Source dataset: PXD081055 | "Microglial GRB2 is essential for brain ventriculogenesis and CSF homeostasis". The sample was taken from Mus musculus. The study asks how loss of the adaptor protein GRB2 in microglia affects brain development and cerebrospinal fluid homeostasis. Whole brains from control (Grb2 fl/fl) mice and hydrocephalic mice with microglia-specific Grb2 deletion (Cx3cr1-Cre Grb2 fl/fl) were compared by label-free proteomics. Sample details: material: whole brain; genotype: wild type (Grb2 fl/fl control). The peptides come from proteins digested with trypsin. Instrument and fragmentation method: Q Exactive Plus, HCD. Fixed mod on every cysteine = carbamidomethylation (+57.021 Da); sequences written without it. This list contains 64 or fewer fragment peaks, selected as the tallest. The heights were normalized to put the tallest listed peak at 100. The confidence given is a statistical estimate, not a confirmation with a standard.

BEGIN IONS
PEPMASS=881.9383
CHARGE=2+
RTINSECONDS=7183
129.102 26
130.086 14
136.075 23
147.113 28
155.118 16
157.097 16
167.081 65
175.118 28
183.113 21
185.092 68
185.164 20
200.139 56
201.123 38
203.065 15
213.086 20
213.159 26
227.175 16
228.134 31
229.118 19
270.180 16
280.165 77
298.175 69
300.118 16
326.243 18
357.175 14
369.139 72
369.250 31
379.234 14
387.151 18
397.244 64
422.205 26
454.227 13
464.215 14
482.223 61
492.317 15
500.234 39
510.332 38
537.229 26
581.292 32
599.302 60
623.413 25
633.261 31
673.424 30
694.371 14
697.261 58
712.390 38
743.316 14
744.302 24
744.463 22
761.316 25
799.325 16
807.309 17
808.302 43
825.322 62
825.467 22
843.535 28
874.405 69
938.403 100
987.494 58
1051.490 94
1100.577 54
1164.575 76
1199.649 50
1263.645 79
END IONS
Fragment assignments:
y1-18	129.102
y1-17	130.086
y1	147.113
int. PS-28	157.097
int. PS-18	167.081
int. SI-18	183.113
int. PS	185.092
int. IV-28	185.164
int. SI	201.123
b2	203.065
int. DP	213.086
int. IV	213.159
int. LL	227.175
int. PSI-18	280.165
int. PSI	298.175
b3	300.118
int. IVL	326.243
b4-18	369.139
b4	387.151
int. PSIV	397.244
y3	422.205
b5-18	482.223
b5	500.234
y4	537.229
b6-18	581.292
b6	599.302
int. PSIVLL	623.413
y5-64	633.261
b7-18	694.371
y5	697.261
b7	712.390
y6-18	807.309
y6-17	808.302
y6	825.322
b8	825.467
y7-64	874.405
y7	938.403
y8-64	987.494
y8	1051.490
y9-64	1100.577
y9	1164.575
y10-64	1199.649
y10	1263.645
Interpretation: SDPSIVLLLQCDM[+15.9949]QK
Reliability: very strong, 99%
PTMs: oxidation on M13 | Molecular formula: C74H127N19O26S2 | Mass error: -1.2 ppm | Intensity explained: 79% | Protein's organism: Mus musculus | Measured neutral mass: 1761.862 Da